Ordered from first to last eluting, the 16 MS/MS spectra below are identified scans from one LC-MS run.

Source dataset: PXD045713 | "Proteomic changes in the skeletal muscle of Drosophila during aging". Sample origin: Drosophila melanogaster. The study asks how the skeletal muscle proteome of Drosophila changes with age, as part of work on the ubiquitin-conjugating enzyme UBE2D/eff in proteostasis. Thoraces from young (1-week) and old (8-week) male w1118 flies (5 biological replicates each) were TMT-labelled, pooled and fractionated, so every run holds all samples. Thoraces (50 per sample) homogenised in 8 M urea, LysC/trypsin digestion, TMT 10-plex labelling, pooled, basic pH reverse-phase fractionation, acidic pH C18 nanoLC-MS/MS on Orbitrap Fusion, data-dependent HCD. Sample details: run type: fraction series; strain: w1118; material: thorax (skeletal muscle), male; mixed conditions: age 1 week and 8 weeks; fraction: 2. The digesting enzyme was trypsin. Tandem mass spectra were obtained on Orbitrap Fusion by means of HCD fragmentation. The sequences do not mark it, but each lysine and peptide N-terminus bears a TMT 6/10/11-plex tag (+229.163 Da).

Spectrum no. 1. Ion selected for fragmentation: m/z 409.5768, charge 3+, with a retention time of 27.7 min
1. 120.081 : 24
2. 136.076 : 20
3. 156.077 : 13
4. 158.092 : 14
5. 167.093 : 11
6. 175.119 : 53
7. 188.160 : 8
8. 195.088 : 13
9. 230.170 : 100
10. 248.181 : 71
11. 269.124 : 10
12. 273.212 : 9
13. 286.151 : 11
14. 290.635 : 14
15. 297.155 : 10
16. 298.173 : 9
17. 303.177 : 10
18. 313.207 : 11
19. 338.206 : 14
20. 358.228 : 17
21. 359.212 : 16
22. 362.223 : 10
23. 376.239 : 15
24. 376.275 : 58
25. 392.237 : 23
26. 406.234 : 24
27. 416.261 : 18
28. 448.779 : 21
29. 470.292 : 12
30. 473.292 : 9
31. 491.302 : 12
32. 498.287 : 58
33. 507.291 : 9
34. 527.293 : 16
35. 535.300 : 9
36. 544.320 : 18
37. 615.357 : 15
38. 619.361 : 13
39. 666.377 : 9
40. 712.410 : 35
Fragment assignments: {"y1-NH3+": 158.092, "y1+": 175.119, "tag ion": 230.170, "y2-NH3+": 286.151, "int PAQ": 297.155, "b3-NH3++": 298.173, "y2+": 303.177, "b1+": 359.212, "b5++": 406.234, "y3+": 416.261, "b2-NH3+": 498.287, "y4-NH3+": 527.293, "y4+": 544.320, "y5+": 615.357, "b4-NH3+": 666.377, "y6+": 712.410}
Top hit: ERPAQLQR
How sure: very strong
Monoisotopic mass: 1225.7094 Da; Mass error: -0.7 ppm; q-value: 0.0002

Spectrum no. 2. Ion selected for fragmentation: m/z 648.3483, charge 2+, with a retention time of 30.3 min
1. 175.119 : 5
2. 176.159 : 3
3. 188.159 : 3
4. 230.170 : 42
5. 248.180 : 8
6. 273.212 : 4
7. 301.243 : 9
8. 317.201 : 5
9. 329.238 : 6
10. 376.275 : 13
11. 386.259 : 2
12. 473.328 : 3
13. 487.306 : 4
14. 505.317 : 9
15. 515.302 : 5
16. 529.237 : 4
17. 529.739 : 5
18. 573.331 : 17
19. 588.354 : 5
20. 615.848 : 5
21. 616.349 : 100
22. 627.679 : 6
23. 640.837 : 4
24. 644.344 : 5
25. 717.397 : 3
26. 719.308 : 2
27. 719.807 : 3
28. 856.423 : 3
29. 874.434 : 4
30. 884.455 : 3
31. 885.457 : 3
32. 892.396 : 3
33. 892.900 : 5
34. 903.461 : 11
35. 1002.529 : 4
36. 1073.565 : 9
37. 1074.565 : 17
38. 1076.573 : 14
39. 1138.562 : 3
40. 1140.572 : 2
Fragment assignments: {"tag ion": 230.170, "a1+": 301.243, "b1+": 329.238, "y1+": 376.275, "b2+": 386.259, "a3+": 487.306, "y2+": 505.317, "b3+": 515.302, "y3-CH4SO+": 588.354, "a4+": 616.349, "b4+": 644.344, "y4-CH4SO+": 717.397, "b6-CH4SO+": 856.423, "y6-CH4SO+": 903.461}
Top hit: VGEEM(ox)EK
How sure: very strong
Monoisotopic mass: 1294.6844 Da; Mass error: -1.9 ppm; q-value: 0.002

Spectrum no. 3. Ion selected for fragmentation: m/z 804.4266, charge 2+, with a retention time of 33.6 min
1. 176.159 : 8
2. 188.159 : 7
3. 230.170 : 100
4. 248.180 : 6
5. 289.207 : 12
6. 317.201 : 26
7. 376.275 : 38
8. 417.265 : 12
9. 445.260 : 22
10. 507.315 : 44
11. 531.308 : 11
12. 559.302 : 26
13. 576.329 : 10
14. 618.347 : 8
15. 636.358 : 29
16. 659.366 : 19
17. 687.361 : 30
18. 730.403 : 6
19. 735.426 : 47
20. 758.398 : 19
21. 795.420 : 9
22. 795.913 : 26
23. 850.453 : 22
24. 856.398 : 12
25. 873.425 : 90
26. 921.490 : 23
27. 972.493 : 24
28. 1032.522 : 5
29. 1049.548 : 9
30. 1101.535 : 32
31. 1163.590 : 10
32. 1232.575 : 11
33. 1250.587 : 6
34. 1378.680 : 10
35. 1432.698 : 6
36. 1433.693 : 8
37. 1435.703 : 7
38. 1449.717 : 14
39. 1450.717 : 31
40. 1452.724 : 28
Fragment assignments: {"tag ion": 230.170, "a1+": 289.207, "b1+": 317.201, "y1+": 376.275, "a2+": 417.265, "b2+": 445.260, "y2+": 507.315, "a3+": 531.308, "b3+": 559.302, "y3-H2O+": 618.347, "y3+": 636.358, "a4+": 659.366, "b4+": 687.361, "a5+": 730.403, "y4+": 735.426, "b5+": 758.398, "p-H2O++": 795.420, "p-NH3++": 795.913, "y5+": 850.453, "b6-NH3+": 856.398, "b6+": 873.425, "y6+": 921.490, "b7+": 972.493, "y7-NH3+": 1032.522, "y7+": 1049.548, "b8+": 1101.535, "y8+": 1163.590, "b9+": 1232.575}
Top hit: SQNQADVEMK
How sure: very strong
Monoisotopic mass: 1606.8391 Da; Mass error: -0.3 ppm; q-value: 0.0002

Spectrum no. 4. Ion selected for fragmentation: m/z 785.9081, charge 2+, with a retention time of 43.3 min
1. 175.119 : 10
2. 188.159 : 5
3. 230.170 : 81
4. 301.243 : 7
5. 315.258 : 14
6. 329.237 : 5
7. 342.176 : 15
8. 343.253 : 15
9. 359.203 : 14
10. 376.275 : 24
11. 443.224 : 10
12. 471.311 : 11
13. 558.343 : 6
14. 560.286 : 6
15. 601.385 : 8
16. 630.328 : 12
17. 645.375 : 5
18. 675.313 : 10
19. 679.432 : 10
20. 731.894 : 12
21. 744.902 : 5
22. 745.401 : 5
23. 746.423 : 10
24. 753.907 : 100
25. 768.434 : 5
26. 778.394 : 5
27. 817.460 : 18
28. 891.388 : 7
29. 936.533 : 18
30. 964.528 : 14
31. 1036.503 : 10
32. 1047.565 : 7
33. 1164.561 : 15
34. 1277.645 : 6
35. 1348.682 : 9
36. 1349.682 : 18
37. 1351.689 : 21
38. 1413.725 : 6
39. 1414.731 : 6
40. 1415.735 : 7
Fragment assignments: {"y1+": 175.119, "tag ion": 230.170, "a1+": 315.258, "y3-NH3+": 342.176, "b1+": 343.253, "y3+": 359.203, "y4-NH3+": 443.224, "b2+": 471.311, "b3+": 558.343, "b4+": 645.375, "b5+": 746.423, "p-CH4SO++": 753.907, "b6+": 817.460, "a7+": 936.533, "b7+": 964.528, "y10-CH4SO+": 1036.503, "b8-CH4SO+": 1047.565, "y11-CH4SO+": 1164.561}
Top hit: LQSSTAFM(ox)TPSR
How sure: very strong
Monoisotopic mass: 1569.8024 Da; Mass error: -0.5 ppm; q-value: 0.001

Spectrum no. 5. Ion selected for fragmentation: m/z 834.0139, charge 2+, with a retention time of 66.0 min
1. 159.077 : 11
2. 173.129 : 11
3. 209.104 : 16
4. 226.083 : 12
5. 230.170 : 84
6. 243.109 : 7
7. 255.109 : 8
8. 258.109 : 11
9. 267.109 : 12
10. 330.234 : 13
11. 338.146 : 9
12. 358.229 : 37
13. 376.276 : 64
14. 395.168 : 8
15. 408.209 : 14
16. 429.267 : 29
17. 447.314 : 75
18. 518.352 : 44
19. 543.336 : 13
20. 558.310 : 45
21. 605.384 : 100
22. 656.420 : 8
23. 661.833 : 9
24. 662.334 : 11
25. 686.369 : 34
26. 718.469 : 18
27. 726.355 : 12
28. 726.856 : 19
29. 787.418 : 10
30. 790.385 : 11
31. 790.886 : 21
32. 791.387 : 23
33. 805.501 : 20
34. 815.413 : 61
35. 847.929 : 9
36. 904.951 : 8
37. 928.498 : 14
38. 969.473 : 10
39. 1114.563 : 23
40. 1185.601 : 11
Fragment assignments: {"tag ion": 230.170, "y1+": 376.276, "y7-NH3++": 429.267, "y2+": 447.314, "b3+": 543.336, "b4+": 656.420}
Top hit: LAELHAASVVAK
How sure: strong
Monoisotopic mass: 1666.0183 Da; Mass error: -3.1 ppm; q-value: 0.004

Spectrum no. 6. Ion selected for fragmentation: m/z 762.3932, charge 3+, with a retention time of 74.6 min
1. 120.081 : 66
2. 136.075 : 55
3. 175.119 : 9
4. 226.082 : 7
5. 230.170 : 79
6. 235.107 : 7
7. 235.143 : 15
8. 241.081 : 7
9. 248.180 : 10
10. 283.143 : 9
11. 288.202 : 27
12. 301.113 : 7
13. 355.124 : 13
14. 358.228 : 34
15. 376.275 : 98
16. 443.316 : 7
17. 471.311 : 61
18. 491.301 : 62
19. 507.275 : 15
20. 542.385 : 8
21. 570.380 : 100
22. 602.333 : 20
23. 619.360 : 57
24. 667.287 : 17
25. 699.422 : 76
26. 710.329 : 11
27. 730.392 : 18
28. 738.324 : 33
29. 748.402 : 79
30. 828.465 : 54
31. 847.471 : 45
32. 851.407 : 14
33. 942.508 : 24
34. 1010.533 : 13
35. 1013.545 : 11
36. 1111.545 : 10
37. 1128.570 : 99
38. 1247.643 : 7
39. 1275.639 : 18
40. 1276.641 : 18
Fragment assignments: {"imm. F": 120.081, "imm. Y": 136.075, "tag ion": 230.170, "int NAD": 301.113, "b1+": 358.228, "y1+": 376.275, "a2+": 443.316, "b2+": 471.311, "y2+": 491.301, "a3+": 542.385, "b3+": 570.380, "y3-NH3+": 602.333, "y3+": 619.360, "b4+": 699.422, "y4-H2O+": 730.392, "y4+": 748.402, "b5+": 828.465, "y5+": 847.471, "b6+": 942.508, "y6+": 1010.533, "b7+": 1013.545, "b8-NH3+": 1111.545, "b8+": 1128.570, "a9+": 1247.643, "b9+": 1275.639, "b9+ 13C": 1276.641}
Top hit: QLVEENADFYVEQDK
How sure: very strong
Monoisotopic mass: 2284.1629 Da; Mass error: -2.2 ppm; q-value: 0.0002

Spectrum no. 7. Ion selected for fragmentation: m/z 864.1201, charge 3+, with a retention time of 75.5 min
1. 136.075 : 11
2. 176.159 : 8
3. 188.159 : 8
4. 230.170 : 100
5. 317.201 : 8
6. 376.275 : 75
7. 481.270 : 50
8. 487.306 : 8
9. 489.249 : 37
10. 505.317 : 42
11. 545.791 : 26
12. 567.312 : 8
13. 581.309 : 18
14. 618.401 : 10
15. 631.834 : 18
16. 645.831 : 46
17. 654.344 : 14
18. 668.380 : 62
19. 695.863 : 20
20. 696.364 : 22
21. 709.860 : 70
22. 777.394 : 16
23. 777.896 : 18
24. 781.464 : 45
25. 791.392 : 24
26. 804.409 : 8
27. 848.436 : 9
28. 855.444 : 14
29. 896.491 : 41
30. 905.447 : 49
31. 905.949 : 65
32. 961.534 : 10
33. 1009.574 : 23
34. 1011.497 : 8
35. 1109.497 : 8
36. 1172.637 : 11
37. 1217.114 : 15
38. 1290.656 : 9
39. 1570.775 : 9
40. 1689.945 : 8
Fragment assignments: {"imm. Y": 136.075, "tag ion": 230.170, "b1+": 317.201, "y1+": 376.275, "b5++": 481.270, "y2-H2O+": 487.306, "b3+": 489.249, "y2+": 505.317, "b6++": 545.791, "b7++": 581.309, "b8++": 645.831, "y3+": 668.380, "b9++": 709.860, "y4+": 781.464, "b10++": 791.392, "y5+": 896.491, "b12++": 905.447, "b12++ 13C": 905.949, "b5+": 961.534, "y6+": 1009.574, "y7+": 1172.637, "b8+": 1290.656}
Top hit: SGDKDEAEQYLDIYEK
How sure: very strong
Monoisotopic mass: 2589.3419 Da; Mass error: -1.3 ppm; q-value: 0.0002

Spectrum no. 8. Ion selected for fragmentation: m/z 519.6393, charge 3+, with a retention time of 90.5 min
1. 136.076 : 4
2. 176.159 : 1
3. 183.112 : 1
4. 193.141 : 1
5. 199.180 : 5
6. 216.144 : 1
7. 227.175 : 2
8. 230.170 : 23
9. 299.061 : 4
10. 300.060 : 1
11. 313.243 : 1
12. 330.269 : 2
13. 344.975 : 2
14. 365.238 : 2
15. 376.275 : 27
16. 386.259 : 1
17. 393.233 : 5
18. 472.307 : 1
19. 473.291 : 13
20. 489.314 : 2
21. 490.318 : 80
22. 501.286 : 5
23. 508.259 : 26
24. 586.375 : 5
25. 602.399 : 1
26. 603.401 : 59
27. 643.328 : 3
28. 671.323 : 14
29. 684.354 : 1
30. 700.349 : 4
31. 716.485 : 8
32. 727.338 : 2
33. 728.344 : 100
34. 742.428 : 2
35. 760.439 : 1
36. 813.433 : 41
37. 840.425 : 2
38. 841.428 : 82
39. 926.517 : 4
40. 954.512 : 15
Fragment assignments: {"imm. Y": 136.076, "int LI-CO": 199.180, "int LI": 227.175, "tag ion": 230.170, "a1+": 365.238, "y1+": 376.275, "b1+": 393.233, "y2-H2O+": 472.307, "y2-NH3+": 473.291, "y2+": 490.318, "b2+": 508.259, "y3-NH3+": 586.375, "y3+": 603.401, "a3+": 643.328, "b3+": 671.323, "a4+": 700.349, "y4+": 716.485, "b4+": 728.344, "a5+": 813.433, "b5+": 841.428, "a6+": 926.517, "b6+": 954.512}
Top hit: YDYGLILNK
How sure: very strong
Monoisotopic mass: 1555.9016 Da; Mass error: -3.5 ppm; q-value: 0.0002

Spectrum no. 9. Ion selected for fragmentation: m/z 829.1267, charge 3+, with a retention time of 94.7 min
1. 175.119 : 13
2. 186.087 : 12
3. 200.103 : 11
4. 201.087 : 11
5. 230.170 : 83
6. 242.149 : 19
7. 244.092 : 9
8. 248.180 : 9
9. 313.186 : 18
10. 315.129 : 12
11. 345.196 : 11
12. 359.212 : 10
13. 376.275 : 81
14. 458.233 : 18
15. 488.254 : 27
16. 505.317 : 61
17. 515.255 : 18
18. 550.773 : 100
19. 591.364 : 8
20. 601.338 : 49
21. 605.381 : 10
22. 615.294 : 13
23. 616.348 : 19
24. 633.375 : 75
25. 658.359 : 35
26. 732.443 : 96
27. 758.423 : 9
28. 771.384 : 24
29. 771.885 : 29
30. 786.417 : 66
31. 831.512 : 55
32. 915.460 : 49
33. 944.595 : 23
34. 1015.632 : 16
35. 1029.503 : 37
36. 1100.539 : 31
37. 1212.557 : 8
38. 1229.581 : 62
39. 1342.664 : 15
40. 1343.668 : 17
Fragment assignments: {"int GQ": 186.087, "int QA": 200.103, "int AE": 201.087, "tag ion": 230.170, "int LQ": 242.149, "int EN": 244.092, "int LQA": 313.186, "int GQE": 315.129, "b1+": 359.212, "y1+": 376.275, "b2+": 488.254, "y2+": 505.317, "b3+": 601.338, "y3-NH3+": 616.348, "y3+": 633.375, "b4+": 658.359, "y4+": 732.443, "a5+": 758.423, "b5+": 786.417, "y5+": 831.512, "b6+": 915.460, "y6+": 944.595, "y7+": 1015.632, "b7+": 1029.503, "b8+": 1100.539, "b9-NH3+": 1212.557, "b9+": 1229.581, "b10+": 1342.664, "b10+ 13C": 1343.668}
Top hit: EELGQENAELQALVVQEK
How sure: strong
Monoisotopic mass: 2484.3477 Da; Mass error: +4.2 ppm; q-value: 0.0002

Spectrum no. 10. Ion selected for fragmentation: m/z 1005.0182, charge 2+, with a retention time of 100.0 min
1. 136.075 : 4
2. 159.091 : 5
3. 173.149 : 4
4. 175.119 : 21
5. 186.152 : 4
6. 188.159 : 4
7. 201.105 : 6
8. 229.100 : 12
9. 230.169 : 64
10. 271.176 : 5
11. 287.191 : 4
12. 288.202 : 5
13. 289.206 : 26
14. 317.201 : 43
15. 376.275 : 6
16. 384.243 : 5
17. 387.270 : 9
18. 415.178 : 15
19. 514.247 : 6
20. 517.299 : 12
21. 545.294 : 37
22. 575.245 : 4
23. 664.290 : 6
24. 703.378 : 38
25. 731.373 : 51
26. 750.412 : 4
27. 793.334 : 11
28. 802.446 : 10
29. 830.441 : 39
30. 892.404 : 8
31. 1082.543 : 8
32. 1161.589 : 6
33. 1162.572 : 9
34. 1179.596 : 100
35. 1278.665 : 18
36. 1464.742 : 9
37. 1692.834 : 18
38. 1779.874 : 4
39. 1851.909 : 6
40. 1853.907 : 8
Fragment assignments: {"imm. Y": 136.075, "imm. W": 159.091, "y1+": 175.119, "int PM-CO": 201.105, "int PM": 229.100, "tag ion": 230.169, "y2-NH3+": 271.176, "y2+": 288.202, "a1+": 289.206, "b1+": 317.201, "y3+": 387.270, "int PMW": 415.178, "int PMWV": 514.247, "a3+": 517.299, "b3+": 545.294, "a4+": 703.378, "b4+": 731.373, "y6+": 750.412, "a5+": 802.446, "b5+": 830.441, "y10+": 1082.543, "y11-H2O+": 1161.589, "y11-NH3+": 1162.572, "y11+": 1179.596, "y12+": 1278.665, "y13+": 1464.742, "y15+": 1692.834}
Top hit: SPMWVPGSTSYAEVLR
How sure: very strong
Monoisotopic mass: 2008.0291 Da; Mass error: -3.6 ppm; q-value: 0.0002

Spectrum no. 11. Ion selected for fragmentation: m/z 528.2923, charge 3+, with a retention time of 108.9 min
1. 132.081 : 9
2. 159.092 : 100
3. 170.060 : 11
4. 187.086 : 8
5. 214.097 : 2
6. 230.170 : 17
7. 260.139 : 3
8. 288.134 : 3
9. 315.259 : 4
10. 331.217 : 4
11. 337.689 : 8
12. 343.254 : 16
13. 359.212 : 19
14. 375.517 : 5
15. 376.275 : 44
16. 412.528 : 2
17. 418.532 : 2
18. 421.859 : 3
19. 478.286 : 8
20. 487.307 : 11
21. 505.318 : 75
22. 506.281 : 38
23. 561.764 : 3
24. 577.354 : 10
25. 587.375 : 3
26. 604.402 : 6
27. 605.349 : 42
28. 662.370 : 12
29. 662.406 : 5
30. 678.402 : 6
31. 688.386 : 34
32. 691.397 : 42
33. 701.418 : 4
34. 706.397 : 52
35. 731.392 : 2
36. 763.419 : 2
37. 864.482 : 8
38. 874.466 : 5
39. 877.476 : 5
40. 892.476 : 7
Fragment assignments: {"imm. W": 159.092, "tag ion": 230.170, "int TW-CO": 260.139, "int TW": 288.134, "a1+": 331.217, "y3-NH3++": 337.689, "b1+": 359.212, "y1+": 376.275, "a2+": 478.286, "y2-H2O+": 487.307, "y2+": 505.318, "b2+": 506.281, "a3+": 577.354, "b3+": 605.349, "a4+": 678.402, "b4-H2O+": 688.386, "y3+": 691.397, "b4+": 706.397, "a5+": 864.482, "b5-H2O+": 874.466, "y4+": 877.476, "b5+": 892.476}
Top hit: EFVTWWEK
How sure: very strong
Monoisotopic mass: 1581.8597 Da; Mass error: -2.9 ppm; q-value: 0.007

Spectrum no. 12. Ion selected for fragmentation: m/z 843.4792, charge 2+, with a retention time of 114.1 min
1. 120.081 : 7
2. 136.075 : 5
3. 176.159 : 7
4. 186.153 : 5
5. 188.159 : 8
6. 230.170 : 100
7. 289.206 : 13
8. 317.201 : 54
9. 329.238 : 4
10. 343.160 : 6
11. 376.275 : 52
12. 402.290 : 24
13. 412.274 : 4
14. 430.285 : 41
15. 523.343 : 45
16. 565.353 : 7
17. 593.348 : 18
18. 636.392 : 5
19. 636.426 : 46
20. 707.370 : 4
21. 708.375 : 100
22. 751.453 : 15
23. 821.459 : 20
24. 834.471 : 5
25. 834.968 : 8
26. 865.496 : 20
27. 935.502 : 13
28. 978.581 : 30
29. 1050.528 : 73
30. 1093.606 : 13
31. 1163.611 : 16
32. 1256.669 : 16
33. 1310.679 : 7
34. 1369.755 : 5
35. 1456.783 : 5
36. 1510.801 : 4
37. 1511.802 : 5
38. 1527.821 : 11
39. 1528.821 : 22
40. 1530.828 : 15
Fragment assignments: {"imm. F": 120.081, "imm. Y": 136.075, "tag ion": 230.170, "a1+": 289.206, "b1+": 317.201, "int DLN": 343.160, "y1+": 376.275, "a2+": 402.290, "b2-H2O+": 412.274, "b2+": 430.285, "y2+": 523.343, "a3+": 565.353, "b3+": 593.348, "y3+": 636.426, "b4+": 708.375, "y4+": 751.453, "b5+": 821.459, "p-H2O++": 834.471, "p-NH3++": 834.968, "y5+": 865.496, "b6+": 935.502, "y6+": 978.581, "b7+": 1050.528, "y7+": 1093.606, "b8+": 1163.611, "y8+": 1256.669, "b9+": 1310.679, "y9+": 1369.755}
Top hit: SIYDLNDIFK
How sure: very strong
Monoisotopic mass: 1684.9442 Da; Mass error: -0.2 ppm; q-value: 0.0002

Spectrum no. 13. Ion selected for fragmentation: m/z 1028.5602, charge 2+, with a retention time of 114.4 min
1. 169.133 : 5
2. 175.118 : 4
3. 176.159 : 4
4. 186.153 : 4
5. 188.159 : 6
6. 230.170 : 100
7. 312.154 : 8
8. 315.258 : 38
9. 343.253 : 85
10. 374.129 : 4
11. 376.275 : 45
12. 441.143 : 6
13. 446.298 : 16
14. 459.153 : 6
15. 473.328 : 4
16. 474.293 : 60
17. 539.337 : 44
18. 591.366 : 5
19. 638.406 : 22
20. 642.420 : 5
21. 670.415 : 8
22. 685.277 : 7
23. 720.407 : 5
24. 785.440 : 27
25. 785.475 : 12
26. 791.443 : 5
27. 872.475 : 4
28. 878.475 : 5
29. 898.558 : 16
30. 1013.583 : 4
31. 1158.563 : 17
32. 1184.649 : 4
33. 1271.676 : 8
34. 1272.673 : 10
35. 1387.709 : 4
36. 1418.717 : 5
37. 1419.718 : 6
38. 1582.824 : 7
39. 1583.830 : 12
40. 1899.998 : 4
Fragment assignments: {"tag ion": 230.170, "int PVD": 312.154, "a1+": 315.258, "b1+": 343.253, "int DSGN": 374.129, "y1+": 376.275, "a2+": 446.298, "b2+": 474.293, "y2+": 539.337, "y3+": 638.406, "a4+": 642.420, "b4+": 670.415, "b5+": 785.440, "y4+": 785.475, "b6+": 872.475, "y5+": 898.558, "y6+": 1013.583, "b9+": 1158.563, "y8+": 1184.649, "y9+": 1271.676, "y9+ 13C": 1272.673, "b11+": 1418.717, "b11+ 13C": 1419.718, "y12+": 1582.824, "y12+ 13C": 1583.830}
Top hit: LMPVDSGNDLFVYK
How sure: very strong
Monoisotopic mass: 2055.1116 Da; Mass error: -2.8 ppm; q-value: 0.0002

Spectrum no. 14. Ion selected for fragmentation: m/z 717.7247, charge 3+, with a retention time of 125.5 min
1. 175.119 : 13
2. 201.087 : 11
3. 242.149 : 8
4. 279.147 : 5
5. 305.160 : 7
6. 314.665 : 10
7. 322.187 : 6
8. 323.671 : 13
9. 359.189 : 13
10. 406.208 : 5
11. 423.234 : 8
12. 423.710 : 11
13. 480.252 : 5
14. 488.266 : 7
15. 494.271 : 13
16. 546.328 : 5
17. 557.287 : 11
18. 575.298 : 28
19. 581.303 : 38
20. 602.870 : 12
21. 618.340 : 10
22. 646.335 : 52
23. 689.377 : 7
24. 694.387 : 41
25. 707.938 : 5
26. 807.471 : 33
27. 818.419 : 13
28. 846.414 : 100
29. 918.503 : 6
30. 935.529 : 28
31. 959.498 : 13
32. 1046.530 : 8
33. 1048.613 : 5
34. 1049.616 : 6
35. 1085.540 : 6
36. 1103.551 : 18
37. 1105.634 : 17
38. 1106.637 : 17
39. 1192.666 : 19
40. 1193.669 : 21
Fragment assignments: {"y1+": 175.119, "int AE": 201.087, "int LQ": 242.149, "y2-NH3+": 305.160, "y2+": 322.187, "y3-NH3+": 406.208, "y3+": 423.234, "b3+": 488.266, "y4+": 494.271, "b4-H2O+": 557.287, "b4+": 575.298, "y5+": 581.303, "a5+": 618.340, "b5+": 646.335, "y6+": 694.387, "y7+": 807.471, "a7+": 818.419, "b7+": 846.414, "y8-NH3+": 918.503, "y8+": 935.529, "b8+": 959.498, "b9+": 1046.530, "y9+": 1048.613, "y9+ 13C": 1049.616, "b10-H2O+": 1085.540, "b10+": 1103.551, "y10+": 1105.634, "y10+ 13C": 1106.637, "y11+": 1192.666, "y11+ 13C": 1193.669}
Top hit: GSNSAAELSGLQLLSATFR
How sure: very strong
Monoisotopic mass: 2150.1534 Da; Mass error: -0.5 ppm; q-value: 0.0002

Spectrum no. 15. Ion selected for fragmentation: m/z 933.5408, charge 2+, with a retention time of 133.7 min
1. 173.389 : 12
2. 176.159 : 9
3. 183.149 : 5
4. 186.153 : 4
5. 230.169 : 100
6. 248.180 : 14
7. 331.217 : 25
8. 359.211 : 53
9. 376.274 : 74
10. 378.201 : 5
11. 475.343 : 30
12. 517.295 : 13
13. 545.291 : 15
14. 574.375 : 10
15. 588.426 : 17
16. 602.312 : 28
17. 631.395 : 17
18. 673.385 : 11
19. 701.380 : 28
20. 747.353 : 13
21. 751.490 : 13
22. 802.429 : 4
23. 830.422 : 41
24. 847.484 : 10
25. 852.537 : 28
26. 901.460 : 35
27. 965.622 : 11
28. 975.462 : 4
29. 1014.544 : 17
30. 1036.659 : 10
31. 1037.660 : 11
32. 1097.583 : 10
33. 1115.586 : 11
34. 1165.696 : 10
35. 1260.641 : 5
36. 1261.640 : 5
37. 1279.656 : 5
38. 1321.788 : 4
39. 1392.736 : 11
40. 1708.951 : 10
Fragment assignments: {"tag ion": 230.169, "a1+": 331.217, "b1+": 359.211, "y1+": 376.274, "int ITY": 378.201, "y2+": 475.343, "a2+": 517.295, "b2+": 545.291, "y3+": 588.426, "b3+": 602.312, "a4+": 673.385, "b4+": 701.380, "y4+": 751.490, "a5+": 802.429, "b5+": 830.422, "y5+": 852.537, "b6+": 901.460, "y6+": 965.622, "b7+": 1014.544, "y7+": 1036.659, "y7+ 13C": 1037.660, "b8-H2O+": 1097.583, "b8+": 1115.586, "y8+": 1165.696, "b9-H2O+": 1260.641, "b9-H2O+ 13C": 1261.640, "y10+": 1321.788}
Top hit: EWGVEAITYLVK
How sure: very strong
Monoisotopic mass: 1865.0704 Da; Mass error: -1.8 ppm; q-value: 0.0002

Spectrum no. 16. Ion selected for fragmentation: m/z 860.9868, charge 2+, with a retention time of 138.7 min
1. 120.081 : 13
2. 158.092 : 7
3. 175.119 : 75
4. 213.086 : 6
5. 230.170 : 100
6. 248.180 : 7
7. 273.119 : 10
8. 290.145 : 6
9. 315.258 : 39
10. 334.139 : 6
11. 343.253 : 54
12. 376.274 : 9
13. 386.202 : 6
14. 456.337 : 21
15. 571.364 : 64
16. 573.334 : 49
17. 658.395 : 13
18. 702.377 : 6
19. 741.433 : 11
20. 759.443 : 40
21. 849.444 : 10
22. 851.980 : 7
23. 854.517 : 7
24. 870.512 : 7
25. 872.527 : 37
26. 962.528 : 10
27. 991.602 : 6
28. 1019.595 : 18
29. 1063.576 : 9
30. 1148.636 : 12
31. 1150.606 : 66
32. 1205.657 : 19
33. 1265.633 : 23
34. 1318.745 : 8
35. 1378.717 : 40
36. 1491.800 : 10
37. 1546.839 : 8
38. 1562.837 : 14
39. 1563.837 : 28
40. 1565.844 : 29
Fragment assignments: {"imm. F": 120.081, "y1-NH3+": 158.092, "y1+": 175.119, "tag ion": 230.170, "y2-NH3+": 273.119, "y2+": 290.145, "a1+": 315.258, "int FEG": 334.139, "b1+": 343.253, "y3-NH3+": 386.202, "b2+": 456.337, "b3+": 571.364, "y5+": 573.334, "b4+": 658.395, "y6+": 702.377, "b5-H2O+": 741.433, "b5+": 759.443, "y7+": 849.444, "p-H2O++": 851.980, "b6-H2O+": 854.517, "b6+": 872.527, "y8+": 962.528, "a7+": 991.602, "b7+": 1019.595, "y9+": 1063.576, "b8+": 1148.636, "y10+": 1150.606, "b9+": 1205.657, "y11+": 1265.633, "b10+": 1318.745, "y12+": 1378.717, "b12+": 1546.839}
Top hit: ILDSTLFEGLIDR
How sure: very strong
Monoisotopic mass: 1719.9610 Da; Mass error: -1.1 ppm; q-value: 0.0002